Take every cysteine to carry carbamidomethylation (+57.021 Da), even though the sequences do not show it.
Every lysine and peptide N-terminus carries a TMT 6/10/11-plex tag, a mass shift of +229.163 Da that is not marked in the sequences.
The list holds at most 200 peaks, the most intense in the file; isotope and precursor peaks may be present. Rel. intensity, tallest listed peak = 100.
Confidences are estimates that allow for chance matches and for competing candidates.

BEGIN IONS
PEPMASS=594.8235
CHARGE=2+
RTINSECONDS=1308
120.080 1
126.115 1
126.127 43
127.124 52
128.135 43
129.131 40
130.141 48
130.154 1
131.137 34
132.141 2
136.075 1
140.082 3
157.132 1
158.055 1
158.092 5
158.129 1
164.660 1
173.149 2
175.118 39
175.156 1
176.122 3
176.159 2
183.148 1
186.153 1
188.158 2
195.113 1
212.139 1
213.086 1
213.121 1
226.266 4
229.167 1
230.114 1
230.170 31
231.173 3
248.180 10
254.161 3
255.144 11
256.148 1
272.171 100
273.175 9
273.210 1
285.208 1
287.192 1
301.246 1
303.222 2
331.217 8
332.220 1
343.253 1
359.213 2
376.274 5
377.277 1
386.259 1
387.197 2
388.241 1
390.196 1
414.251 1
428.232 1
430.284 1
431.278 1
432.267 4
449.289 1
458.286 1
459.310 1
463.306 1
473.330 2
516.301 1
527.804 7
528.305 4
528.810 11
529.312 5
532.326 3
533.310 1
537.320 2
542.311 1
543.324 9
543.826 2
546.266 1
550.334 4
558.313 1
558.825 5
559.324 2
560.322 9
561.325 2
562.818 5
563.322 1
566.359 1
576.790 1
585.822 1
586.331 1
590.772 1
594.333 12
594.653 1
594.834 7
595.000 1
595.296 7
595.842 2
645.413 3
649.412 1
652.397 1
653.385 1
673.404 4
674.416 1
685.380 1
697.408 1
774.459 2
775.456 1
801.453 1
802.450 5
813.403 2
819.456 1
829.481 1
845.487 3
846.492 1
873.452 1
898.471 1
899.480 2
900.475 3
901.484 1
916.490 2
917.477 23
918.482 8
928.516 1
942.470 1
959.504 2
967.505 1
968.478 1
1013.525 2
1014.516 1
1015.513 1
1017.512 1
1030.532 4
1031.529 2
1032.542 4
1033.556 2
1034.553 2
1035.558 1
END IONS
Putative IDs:
1. TTQIEDPR, high
Modified residues: only the fixed ones; Elemental formula: C47[13C]4H86N13[15N]O18; Calculated mass: 1187.6349 Da; Precursor error: -2.1 ppm; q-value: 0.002; Precursor neutral mass: 1187.632 Da
Interpreted peaks: 272.17 = y2 | 127.12 = reporter ion | 130.14 = reporter ion | 128.14 = reporter ion | 126.13 = reporter ion | 129.13 = reporter ion | 175.12 = y1 | 131.14 = reporter ion | 230.17 = whole tag | 917.48 = b6 | 255.14 = y2-NH3 | 560.32 = b3 | 273.18 = y2 M+1 | 918.48 = b6 M+1 | 331.22 = b1 | 802.45 = b5 | 158.09 = y1-NH3 | 432.27 = b2 | 673.40 = b4 | 231.17 = whole tag M+1 | 176.12 = y1 M+1 | 532.33 = a3 | 645.41 = a4 | 254.16 = y2-H2O | 303.22 = a1 | 387.20 = y3 | 561.33 = b3 M+1 | 132.14 = reporter ion M+1 | 230.11 = int TQ | 585.82 = parent-H2O^2 | 126.12 = reporter ion | 542.31 = b3-H2O | 414.25 = b2-H2O | 332.22 = b1 M+1 | 213.09 = int DP | 256.15 = y2-NH3 M+1

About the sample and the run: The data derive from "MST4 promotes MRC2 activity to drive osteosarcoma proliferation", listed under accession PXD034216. Sample species: Homo sapiens. Conditions of this sample: strain: SaOS-2; material: osteosarcoma cells; tmt mix: MST4 overexpression and empty vector control, three replicates each. Proteins were digested with trypsin. Spectra were recorded on Orbitrap Fusion using HCD fragmentation.